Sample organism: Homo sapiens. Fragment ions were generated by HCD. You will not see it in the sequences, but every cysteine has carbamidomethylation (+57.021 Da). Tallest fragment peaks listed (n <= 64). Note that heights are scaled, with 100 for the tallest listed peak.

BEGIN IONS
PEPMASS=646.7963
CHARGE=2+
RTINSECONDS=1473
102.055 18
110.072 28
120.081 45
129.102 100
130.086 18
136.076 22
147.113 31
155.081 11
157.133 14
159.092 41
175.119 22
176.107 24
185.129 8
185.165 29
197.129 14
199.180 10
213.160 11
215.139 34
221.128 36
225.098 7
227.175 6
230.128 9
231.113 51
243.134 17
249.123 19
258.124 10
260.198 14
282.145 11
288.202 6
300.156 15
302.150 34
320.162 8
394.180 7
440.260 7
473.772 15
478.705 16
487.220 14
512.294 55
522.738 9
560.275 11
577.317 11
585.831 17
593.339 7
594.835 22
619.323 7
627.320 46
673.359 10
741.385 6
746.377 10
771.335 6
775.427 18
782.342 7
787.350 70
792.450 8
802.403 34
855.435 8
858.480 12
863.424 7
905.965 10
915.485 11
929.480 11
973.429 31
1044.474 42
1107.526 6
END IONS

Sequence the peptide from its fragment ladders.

For the precursor at m/z 646.7963 in charge state 2+, the neutral mass is 1291.578 Da.

y ladder from the C-terminus, baseline water + proton = 19.018:
y1 175.119: +156.101 = R
y2 288.202: +113.083 = L/I
y4 512.294: +224.092 = a gap that could be H + S
y5 627.320: +115.026 = a mass that would fit D
y6 787.350: +160.030 = C(+57.02)
y7 973.429: +186.079 = W
y8 1044.474: +71.045 = A
Step from the final y ion to the whole peptide (MH+): 248.11 = a gap that could be F + T

b ions, from the N-terminus, starting at a proton (1.007):
b2 249.123: +248.116 = a gap that could be F + T
b3 320.162: +71.039 = A

The steps fix (248.116 Da)AWC(115.026 Da)(224.092 Da)LR, where a mass stands for residues that they leave open. Mass does not tell L from I, so L stands for either.

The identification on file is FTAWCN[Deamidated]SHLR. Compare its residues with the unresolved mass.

Gap 248.116 -> FT (248.116)
Gap 115.026 -> N[Deamidated] (115.027)
Gap 224.092 -> SH (224.091)
Total: 1291.577 Da calculated, 1291.578 Da from the precursor.

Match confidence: 0.99
Peak assignments: y(6) (787.350), y(4) (512.294), b(2)-H2O (231.113), y(5) (627.320), Imm-F (120.081), y(8) (1044.474), Imm-W (159.092), a(2) (221.128), b(3)-H2O (302.150), y(7) (973.429), Imm-H (110.072), y(1) (175.119), b(2) (249.123), y(7)-NH3²⁺ (478.705), y(7)²⁺ (487.220), int(AW) (258.124), int(AW-CO) (230.128), y(8)²⁺ (522.738), b(3) (320.162), y(6)²⁺ (394.180), int(SH) (225.098), y(2) (288.202)